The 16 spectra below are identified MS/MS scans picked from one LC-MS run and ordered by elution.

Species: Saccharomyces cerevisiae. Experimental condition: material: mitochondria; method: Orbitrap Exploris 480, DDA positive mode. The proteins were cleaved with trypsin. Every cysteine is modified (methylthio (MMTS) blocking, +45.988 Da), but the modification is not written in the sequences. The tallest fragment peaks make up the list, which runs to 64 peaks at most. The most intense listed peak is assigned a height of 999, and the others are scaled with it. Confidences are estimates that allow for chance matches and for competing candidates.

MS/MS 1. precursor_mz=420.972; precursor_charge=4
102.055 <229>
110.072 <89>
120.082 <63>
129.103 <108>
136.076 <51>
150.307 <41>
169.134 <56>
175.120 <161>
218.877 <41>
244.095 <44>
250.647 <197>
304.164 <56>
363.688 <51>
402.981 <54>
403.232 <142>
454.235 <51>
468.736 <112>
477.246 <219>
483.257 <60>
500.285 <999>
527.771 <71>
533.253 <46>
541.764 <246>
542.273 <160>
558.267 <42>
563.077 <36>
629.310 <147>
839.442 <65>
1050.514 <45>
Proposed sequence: KYEHAPLNEVPVER
Conf.: 99%
Modified residues: none
Backbone bonds with an ion: 10 of 13
Taxon: Saccharomyces cerevisiae
Neutral mass: 1679.859 Da
Order taken from the database: K1-H4
Labelled peaks:
imm E	102.06
imm H	110.07
imm Y	136.08
y1	175.12
internal NE	244.10
y4 2+	250.65
y2	304.16
b6 2+	363.69
y3	403.23
internal PLNE	454.24
b8-NH3 2+	468.74
b8 2+	477.25
y4-NH3	483.26
y4	500.29
b9-NH3 2+	533.25
b9 2+	541.76
b4	558.27
b5	629.31
b7	839.44

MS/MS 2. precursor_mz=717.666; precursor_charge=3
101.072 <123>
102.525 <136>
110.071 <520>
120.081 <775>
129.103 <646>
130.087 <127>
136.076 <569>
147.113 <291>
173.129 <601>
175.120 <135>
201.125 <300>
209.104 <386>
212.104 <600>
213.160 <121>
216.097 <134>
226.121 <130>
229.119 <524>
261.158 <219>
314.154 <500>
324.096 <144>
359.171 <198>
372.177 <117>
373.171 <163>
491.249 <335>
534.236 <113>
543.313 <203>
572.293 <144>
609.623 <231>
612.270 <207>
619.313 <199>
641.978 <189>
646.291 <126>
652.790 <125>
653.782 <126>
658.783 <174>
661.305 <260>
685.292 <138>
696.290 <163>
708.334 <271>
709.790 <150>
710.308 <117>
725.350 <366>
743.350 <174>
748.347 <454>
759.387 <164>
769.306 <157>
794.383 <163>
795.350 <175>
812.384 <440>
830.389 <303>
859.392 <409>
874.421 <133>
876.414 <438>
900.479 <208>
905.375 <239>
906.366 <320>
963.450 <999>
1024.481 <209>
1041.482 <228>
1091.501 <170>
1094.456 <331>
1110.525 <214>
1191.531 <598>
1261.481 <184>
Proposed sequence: EENKELSPNFSQEQTENK
Conf.: 99%
Modified residues: none
Backbone bonds with an ion: 10 of 17
Taxon: Saccharomyces cerevisiae
Neutral mass: 2149.976 Da
Order taken from the database: E1-L6, P8-N9, T15-E16
Labelled peaks:
imm Q	101.07
imm F	120.08
y1-H2O	129.10
y1-NH3	130.09
y1	147.11
y2	261.16
internal PNF	359.17
b6 2+	372.18
y3-NH3	373.17
y4	491.25
b5-H2O	612.27
y5	619.31
y11-NH3 2+	652.79
y11 2+	661.31
b6-H2O	725.35
b6	743.35
y6	748.35
b7-H2O	812.38
b7	830.39
y7-NH3	859.39
y7	876.41
y8	963.45
b9	1041.48
y9	1110.53

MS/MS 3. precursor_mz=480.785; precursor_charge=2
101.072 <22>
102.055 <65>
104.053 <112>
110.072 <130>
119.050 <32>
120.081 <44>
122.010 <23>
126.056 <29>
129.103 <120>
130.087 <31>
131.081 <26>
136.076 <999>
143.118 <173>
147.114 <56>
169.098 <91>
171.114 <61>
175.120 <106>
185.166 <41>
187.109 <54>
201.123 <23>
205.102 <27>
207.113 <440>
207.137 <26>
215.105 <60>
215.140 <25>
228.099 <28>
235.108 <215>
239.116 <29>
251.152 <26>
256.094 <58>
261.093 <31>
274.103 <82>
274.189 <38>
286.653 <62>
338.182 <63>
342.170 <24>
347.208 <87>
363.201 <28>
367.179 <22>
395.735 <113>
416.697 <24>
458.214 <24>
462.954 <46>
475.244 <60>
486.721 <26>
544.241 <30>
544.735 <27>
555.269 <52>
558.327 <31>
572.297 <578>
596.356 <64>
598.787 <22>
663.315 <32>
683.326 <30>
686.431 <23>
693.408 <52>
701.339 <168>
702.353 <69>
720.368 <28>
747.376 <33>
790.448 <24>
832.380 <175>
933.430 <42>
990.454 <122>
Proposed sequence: VAPPPLPNR
Conf.: 90%
Modified residues: none
Backbone bonds with an ion: 4 of 8
Taxon: Saccharomyces cerevisiae
Neutral mass: 959.555 Da
Order taken from the database: V1-A2, P5-N8
Labelled peaks:
a2	143.12
b2	171.11
y1	175.12
y6 2+	347.21
y7 2+	395.74
y5	596.36
y6	693.41

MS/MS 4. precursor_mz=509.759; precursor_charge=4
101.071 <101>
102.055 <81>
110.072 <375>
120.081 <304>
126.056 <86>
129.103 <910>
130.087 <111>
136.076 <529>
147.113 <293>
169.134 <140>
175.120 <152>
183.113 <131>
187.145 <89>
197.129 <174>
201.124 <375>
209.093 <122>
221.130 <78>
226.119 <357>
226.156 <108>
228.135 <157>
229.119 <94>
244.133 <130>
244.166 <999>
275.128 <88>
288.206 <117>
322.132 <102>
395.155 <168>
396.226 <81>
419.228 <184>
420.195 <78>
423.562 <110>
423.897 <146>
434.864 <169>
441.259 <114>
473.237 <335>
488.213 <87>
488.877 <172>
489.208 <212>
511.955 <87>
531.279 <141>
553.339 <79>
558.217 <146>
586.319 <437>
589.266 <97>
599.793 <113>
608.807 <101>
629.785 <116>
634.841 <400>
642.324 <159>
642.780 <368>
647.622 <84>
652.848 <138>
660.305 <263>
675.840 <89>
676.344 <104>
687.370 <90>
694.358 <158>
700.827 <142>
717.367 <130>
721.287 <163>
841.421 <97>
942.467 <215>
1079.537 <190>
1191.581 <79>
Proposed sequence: DKPVIIMHGQDDTINDPK
Conf.: 90%
Modified residues: none
Backbone bonds with an ion: 7 of 17
Taxon: Saccharomyces cerevisiae
Neutral mass: 2035.007 Da
Order taken from the database: D1-K2, P3-I5, I6-D12, N15-D16
Labelled peaks:
imm Q	101.07
imm H	110.07
y1-H2O	129.10
y1-NH3	130.09
y1	147.11
b2-H2O	226.12
y2-H2O	226.16
b2	244.13
y2	244.17
y4	473.24
b5	553.34
y5	586.32
b11-H2O 2+	608.81
y6	687.37

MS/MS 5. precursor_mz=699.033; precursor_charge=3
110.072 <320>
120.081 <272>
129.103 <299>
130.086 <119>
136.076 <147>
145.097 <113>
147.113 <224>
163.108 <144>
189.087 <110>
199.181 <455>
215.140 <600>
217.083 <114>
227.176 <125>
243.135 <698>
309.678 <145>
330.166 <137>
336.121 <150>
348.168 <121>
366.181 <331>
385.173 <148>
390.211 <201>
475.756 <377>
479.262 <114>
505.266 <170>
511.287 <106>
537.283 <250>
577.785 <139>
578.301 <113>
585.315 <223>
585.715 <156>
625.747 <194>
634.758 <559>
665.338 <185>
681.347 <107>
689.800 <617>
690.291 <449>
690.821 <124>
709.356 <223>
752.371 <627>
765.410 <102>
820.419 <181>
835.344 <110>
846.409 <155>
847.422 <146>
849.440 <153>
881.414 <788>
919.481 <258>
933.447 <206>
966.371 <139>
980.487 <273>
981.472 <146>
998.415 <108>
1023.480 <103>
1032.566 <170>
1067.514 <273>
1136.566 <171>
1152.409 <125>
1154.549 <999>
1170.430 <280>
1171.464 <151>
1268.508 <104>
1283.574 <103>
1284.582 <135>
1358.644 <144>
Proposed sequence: NRPHLFQGVISHGVYQDK
Conf.: 90%
Modified residues: none
Backbone bonds with an ion: 8 of 17
Taxon: Saccharomyces cerevisiae
Neutral mass: 2094.077 Da
Order taken from the database: N1-H4, Q7-G8, V9-I10, G13-D17
Labelled peaks:
imm H	110.07
imm F	120.08
y1-H2O	129.10
y1-NH3	130.09
imm Y	136.08
y1	147.11
b5 2+	309.68
b8 2+	475.76
b4	505.27
y6	709.36
b6	765.41
y7	846.41
y8	933.45

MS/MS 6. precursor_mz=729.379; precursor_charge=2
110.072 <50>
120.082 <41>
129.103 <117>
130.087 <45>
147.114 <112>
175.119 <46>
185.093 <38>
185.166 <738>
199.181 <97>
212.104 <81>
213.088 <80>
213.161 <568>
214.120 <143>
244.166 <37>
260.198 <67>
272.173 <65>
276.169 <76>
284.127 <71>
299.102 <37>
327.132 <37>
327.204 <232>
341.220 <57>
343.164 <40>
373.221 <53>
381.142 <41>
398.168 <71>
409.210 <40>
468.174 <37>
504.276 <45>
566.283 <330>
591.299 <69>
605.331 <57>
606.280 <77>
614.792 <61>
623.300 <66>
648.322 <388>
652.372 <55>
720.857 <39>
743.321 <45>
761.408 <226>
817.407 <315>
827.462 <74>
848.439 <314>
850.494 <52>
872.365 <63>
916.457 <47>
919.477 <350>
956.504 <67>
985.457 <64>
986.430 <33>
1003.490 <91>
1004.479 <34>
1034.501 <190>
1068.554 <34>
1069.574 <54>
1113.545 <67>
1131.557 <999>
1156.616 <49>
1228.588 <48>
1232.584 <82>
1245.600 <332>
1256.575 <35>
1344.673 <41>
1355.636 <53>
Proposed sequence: IVNPDASLGSDELK
Conf.: 99%
Modified residues: none
Backbone bonds with an ion: 11 of 13
Taxon: Saccharomyces cerevisiae
Neutral mass: 1456.743 Da
Order taken from the database: S10-E12
Labelled peaks:
y1-H2O	129.10
y1-NH3	130.09
y1	147.11
internal PD-CO	185.09
a2	185.17
internal NP	212.10
internal PD	213.09
b2	213.16
internal VN	214.12
y2	260.20
internal PDA	284.13
internal NPD	327.13
b3	327.20
internal NPDA	398.17
y11 2+	566.28
y5	591.30
y12-NH3 2+	614.79
y12 2+	623.30
y6	648.32
y7	761.41
y8	848.44
y9	919.48
y10	1034.50
y11-H2O	1113.55
y11	1131.56
y12	1245.60
y13	1344.67

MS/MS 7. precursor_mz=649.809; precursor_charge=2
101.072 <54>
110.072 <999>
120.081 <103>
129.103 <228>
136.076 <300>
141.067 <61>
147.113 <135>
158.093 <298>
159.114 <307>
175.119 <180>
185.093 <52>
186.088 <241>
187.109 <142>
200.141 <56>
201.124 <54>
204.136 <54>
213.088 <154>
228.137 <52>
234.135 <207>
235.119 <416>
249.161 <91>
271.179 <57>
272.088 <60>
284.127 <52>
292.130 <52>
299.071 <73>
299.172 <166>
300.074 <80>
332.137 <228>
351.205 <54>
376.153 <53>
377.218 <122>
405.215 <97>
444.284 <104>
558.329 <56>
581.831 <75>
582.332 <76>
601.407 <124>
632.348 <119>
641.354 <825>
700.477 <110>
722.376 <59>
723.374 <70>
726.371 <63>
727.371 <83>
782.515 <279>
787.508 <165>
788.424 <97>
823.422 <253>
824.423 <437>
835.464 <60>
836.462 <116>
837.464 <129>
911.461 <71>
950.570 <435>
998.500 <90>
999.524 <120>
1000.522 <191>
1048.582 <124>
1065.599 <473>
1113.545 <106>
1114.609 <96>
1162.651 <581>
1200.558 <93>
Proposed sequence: VSDSSPPFMFGK
Conf.: 90%
Modified residues: none
Backbone bonds with an ion: 6 of 11
Taxon: Saccharomyces cerevisiae
Neutral mass: 1297.603 Da
Order taken from the database: V1-S2, D3-S5, P7-M9
Labelled peaks:
imm F	120.08
y1-H2O	129.10
y1	147.11
a2	159.11
b2	187.11
y2	204.14
b3-H2O	284.13
y3	351.21
y6	726.37
y7	823.42

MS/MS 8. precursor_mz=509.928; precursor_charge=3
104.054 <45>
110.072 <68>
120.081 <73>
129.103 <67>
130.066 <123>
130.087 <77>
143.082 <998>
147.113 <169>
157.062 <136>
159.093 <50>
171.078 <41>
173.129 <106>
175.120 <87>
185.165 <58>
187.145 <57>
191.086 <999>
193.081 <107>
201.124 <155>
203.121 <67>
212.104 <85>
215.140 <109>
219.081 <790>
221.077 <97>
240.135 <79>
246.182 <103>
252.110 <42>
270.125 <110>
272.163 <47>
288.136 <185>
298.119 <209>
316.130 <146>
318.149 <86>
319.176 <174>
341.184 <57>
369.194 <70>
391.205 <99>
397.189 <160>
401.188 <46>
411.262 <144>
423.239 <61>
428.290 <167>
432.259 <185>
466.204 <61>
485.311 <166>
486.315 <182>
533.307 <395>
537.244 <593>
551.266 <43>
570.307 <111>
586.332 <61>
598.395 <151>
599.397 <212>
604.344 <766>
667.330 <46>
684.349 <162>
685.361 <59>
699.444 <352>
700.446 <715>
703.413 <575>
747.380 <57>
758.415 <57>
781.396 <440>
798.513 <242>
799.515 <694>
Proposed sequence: HNVDAPIPNFFTR
Conf.: 90%
Modified residues: none
Backbone bonds with an ion: 8 of 12
Taxon: Saccharomyces cerevisiae
Neutral mass: 1526.762 Da
Order taken from the database: H1-N2, V3-D4, P6-I7, F11-T12
Labelled peaks:
imm H	110.07
imm F	120.08
y1	175.12
b2	252.11
y6 2+	391.21
y3	423.24
b4	466.20
b5	537.24
y4	570.31
y5-NH3	667.33
y5	684.35
b7	747.38
y6	781.40

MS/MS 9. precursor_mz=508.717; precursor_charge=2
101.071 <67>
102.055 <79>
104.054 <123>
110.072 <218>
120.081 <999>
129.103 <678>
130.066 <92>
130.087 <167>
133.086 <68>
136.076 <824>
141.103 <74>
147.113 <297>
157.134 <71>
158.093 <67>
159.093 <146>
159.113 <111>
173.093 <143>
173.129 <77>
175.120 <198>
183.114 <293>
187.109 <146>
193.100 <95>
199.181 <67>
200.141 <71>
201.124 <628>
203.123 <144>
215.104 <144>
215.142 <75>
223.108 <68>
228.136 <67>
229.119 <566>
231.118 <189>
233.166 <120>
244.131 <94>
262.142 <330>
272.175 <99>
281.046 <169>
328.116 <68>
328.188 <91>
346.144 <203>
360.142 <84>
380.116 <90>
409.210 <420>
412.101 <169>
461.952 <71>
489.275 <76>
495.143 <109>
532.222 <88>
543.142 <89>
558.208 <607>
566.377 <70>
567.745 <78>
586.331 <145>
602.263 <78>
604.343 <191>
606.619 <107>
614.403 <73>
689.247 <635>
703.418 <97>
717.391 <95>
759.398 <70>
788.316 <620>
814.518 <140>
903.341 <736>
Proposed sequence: IDVMCFDK
Conf.: 99%
Modified residues: only the fixed ones
Backbone bonds with an ion: 7 of 7
Taxon: Saccharomyces cerevisiae
Neutral mass: 1015.419 Da
Order taken from the database: none
Labelled peaks:
imm M	104.05
imm F	120.08
y1-H2O	129.10
y1-NH3	130.09
y1	147.11
internal DV-CO	187.11
a2	201.12
internal VM-CO	203.12
internal DV	215.10
b2	229.12
internal VM	231.12
y2-H2O	244.13
y2	262.14
internal MC	281.05
b3	328.19
internal DVM	346.14
internal VMC	380.12
y3	409.21
internal CFD	412.10
internal DVMC	495.14
internal MCFD	543.14
y4	558.21
y5	689.25
y6	788.32
y7	903.34

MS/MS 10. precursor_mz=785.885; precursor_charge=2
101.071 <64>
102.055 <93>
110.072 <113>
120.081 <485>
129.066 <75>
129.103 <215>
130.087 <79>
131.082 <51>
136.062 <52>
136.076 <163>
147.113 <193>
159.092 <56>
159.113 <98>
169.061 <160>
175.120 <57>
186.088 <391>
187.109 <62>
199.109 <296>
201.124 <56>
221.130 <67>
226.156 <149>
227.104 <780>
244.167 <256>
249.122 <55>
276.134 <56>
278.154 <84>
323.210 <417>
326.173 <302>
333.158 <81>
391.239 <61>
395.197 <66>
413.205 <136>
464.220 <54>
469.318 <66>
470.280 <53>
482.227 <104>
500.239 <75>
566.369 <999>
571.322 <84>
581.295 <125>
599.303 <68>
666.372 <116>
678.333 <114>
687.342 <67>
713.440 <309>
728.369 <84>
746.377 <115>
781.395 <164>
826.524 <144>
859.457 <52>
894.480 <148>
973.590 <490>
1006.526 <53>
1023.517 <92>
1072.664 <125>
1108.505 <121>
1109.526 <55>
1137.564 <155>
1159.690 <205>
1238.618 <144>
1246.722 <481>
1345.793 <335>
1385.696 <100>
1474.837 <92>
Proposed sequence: GQFTNELDFQLMK
Conf.: 99%
Modified residues: none
Backbone bonds with an ion: 10 of 12
Taxon: Saccharomyces cerevisiae
Neutral mass: 1569.755 Da
Order taken from the database: G1-Q2, F9-Q10
Labelled peaks:
imm Q	101.07
imm E	102.06
imm F	120.08
y1-H2O	129.10
y1-NH3	130.09
y1	147.11
b2-NH3	169.06
b2	186.09
y2	278.15
b3	333.16
y3	391.24
y5	666.37
y6	781.40
y7	894.48
y8	1023.52
y9	1137.56
y10	1238.62
y11	1385.70

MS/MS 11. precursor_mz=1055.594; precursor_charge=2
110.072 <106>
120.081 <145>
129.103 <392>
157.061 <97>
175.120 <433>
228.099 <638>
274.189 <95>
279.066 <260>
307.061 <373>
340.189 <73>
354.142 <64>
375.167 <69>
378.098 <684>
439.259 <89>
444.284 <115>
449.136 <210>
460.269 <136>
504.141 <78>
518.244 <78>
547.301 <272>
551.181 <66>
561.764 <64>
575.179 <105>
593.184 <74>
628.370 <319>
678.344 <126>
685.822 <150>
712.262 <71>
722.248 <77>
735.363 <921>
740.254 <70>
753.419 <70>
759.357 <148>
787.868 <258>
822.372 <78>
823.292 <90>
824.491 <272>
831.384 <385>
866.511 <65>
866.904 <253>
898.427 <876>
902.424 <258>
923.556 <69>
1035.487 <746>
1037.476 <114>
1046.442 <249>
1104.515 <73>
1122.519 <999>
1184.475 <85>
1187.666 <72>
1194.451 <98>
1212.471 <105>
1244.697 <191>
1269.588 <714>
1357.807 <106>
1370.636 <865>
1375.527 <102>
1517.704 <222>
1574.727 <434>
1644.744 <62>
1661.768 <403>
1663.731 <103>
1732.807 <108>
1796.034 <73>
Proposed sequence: DAKPIEVLGTYVPVPSPVTK
Conf.: 90%
Modified residues: none
Backbone bonds with an ion: 8 of 19
Taxon: Saccharomyces cerevisiae
Neutral mass: 2109.173 Da
Order taken from the database: D1-K3, P4-V7, T10-Y11, P13-V14, P15-S16, P17-K20
Labelled peaks:
y1-H2O	129.10
y4	444.28
y6	628.37
b7	753.42
y8	824.49
b8	866.51
y9	923.56
y11	1187.67
y12	1244.70
y17	1796.03

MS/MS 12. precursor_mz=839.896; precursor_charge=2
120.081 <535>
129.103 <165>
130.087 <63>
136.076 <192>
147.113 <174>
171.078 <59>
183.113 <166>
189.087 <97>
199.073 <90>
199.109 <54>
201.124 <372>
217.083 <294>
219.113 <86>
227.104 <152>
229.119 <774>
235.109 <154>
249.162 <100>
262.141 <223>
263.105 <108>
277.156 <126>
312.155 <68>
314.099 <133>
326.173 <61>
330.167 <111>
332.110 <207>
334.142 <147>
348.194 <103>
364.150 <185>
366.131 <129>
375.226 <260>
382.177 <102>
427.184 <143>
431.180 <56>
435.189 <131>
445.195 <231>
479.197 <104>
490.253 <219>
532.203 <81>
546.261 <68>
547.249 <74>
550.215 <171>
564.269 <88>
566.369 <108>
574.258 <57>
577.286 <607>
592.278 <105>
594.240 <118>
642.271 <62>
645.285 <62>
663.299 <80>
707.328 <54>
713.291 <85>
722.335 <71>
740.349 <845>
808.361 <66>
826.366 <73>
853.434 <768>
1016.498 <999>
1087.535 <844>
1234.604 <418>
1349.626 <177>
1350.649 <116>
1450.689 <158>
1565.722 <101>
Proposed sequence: LDTDFAYLYSDLDK
Conf.: 99%
Modified residues: none
Backbone bonds with an ion: 12 of 13
Taxon: Saccharomyces cerevisiae
Neutral mass: 1677.777 Da
Order taken from the database: L1-D2
Labelled peaks:
imm F	120.08
y1-H2O	129.10
y1-NH3	130.09
imm Y	136.08
y1	147.11
internal DT-CO	189.09
internal DT-H2O	199.07
a2	201.12
internal DT	217.08
internal FA	219.11
b2	229.12
internal AY	235.11
internal YL-CO	249.16
y2	262.14
internal DF	263.11
internal YL	277.16
b3-H2O	312.16
internal DTD-H2O	314.10
b3	330.17
internal DTD	332.11
internal DFA	334.14
internal AYL	348.19
internal TDF	364.15
internal YSD	366.13
y3	375.23
internal FAY	382.18
b4-H2O	427.18
internal SDLD	431.18
internal TDFA	435.19
b4	445.20
y4	490.25
b5-H2O	574.26
y5	577.29
b6-H2O	645.29
b6	663.30
y6-H2O	722.34
y6	740.35
b7-H2O	808.36
b7	826.37
y7	853.43
y8	1016.50
y9	1087.54
y10	1234.60
y11	1349.63
y12	1450.69

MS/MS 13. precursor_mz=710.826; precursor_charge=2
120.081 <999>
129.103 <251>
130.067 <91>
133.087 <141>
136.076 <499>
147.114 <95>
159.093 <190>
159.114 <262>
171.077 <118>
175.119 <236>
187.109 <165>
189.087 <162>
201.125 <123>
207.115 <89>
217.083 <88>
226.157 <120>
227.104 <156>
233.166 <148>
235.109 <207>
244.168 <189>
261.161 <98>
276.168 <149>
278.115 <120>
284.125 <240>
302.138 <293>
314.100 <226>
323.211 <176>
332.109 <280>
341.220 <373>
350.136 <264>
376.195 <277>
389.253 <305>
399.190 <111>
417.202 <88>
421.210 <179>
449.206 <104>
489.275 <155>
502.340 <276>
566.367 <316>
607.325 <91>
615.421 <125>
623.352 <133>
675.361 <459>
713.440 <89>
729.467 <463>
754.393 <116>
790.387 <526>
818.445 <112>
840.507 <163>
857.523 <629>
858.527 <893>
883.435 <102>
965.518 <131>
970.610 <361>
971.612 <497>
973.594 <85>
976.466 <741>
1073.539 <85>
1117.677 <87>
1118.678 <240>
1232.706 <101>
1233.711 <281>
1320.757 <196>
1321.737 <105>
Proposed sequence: ESDIWDWISNR
Conf.: 99%
Modified residues: none
Backbone bonds with an ion: 8 of 10
Taxon: Saccharomyces cerevisiae
Neutral mass: 1419.637 Da
Order taken from the database: E1-S2, S9-N10
Labelled peaks:
imm W	159.09
y1	175.12
a2	189.09
b2	217.08
b3-H2O	314.10
b3	332.11
y3	376.20
y4	489.28
y5	675.36
y6	790.39
y7	976.47
Likely also present: VSDFLQNLILTR/2 at m/z 709.90, with b2 187.11, y2 276.17, b3 302.14, y3 389.25, b4 449.21, y4 502.34, y5 615.42, y6 729.47, y7 857.52, y8 970.61, y9 1117.68, y10 1232.71

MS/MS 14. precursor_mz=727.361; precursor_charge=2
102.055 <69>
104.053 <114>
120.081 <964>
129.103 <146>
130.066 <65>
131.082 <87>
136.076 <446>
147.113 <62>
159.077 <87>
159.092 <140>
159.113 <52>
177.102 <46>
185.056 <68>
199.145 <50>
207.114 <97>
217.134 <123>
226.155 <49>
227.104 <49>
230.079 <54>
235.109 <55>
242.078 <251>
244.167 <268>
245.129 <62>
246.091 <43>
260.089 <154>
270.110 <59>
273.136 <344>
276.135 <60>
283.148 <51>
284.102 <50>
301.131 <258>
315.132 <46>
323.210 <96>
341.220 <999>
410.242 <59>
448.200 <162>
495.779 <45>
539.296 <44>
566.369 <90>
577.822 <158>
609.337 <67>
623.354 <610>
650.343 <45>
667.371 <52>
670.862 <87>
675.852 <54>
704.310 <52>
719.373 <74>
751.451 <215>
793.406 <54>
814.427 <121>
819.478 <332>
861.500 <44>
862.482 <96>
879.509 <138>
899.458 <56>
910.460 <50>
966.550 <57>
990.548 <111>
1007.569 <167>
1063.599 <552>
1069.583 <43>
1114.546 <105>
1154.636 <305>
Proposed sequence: DSGMPFPISYLAR
Conf.: 90%
Modified residues: none
Backbone bonds with an ion: 5 of 12
Taxon: Saccharomyces cerevisiae
Neutral mass: 1452.707 Da
Order taken from the database: D1-G3, P7-I8, S9-R13
Labelled peaks:
imm M	104.05
imm F	120.08
imm Y	136.08
b2-H2O	185.06
b3-H2O	242.08
b3	260.09
y7 2+	410.24
y5	609.34
y7	819.48
y8	966.55
y9	1063.60

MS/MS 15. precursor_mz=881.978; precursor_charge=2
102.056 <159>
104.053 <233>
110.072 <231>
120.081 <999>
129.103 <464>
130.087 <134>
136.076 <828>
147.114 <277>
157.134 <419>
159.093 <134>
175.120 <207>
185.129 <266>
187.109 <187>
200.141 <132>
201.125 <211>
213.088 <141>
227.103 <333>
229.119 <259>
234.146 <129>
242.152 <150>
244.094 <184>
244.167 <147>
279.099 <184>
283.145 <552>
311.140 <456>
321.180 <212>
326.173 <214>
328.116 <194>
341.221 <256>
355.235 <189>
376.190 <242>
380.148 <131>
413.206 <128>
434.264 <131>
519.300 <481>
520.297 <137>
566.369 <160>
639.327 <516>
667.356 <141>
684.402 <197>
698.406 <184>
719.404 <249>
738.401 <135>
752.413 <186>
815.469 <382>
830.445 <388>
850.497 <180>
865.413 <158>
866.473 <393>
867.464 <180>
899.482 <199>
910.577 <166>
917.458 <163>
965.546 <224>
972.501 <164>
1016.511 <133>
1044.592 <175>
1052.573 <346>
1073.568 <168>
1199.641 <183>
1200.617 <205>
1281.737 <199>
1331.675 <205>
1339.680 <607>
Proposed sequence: EVFMLVTLPDVPGAFK
Conf.: 90%
Modified residues: none
Backbone bonds with an ion: 6 of 15
Taxon: Saccharomyces cerevisiae
Neutral mass: 1761.941 Da
Order taken from the database: E1-V2, M4-V6, T7-L8, P9-V11, P12-F15
Labelled peaks:
a1	102.06
imm M	104.05
imm F	120.08
y1-H2O	129.10
y1-NH3	130.09
y1	147.11
a2	201.13
b2	229.12
internal LPD	326.17
b3	376.19
y5	519.30
y8	830.45
y10	1044.59

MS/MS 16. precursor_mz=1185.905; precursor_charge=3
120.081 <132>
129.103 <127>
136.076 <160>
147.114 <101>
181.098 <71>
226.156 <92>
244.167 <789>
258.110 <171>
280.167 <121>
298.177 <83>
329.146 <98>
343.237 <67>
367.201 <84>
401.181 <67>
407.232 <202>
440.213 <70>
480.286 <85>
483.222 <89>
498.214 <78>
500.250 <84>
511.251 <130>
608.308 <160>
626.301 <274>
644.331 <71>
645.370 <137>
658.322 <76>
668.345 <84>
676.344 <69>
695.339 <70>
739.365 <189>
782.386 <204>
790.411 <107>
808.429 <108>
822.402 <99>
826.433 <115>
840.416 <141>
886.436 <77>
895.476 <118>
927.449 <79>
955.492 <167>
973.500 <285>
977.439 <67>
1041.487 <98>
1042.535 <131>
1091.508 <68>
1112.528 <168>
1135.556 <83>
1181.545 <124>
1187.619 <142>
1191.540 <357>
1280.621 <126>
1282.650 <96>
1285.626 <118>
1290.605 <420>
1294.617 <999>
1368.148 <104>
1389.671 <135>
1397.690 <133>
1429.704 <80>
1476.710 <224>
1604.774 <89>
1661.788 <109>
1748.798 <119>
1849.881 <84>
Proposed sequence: SAGNAVFIDPSINTAYDVYQFFYNTLDADVPK
Conf.: 90%
Modified residues: none
Backbone bonds with an ion: 9 of 31
Taxon: Saccharomyces cerevisiae
Neutral mass: 3554.693 Da
Order taken from the database: S1-A5, F7-Q20, Y23-L26, D27-D29
Labelled peaks:
imm F	120.08
y1-H2O	129.10
imm Y	136.08
y1	147.11
y2-H2O	226.16
y2	244.17
internal PSI-H2O	280.17
internal PSI	298.18
y3	343.24
b5	401.18
b6-NH3	483.22
b6	500.25
y6	644.33
y9-NH3	955.49
y10	1135.56
y11	1282.65
y24-H2O 2+	1389.67
y12	1429.70
b16-NH3	1604.77
y29-H2O 2+	1661.79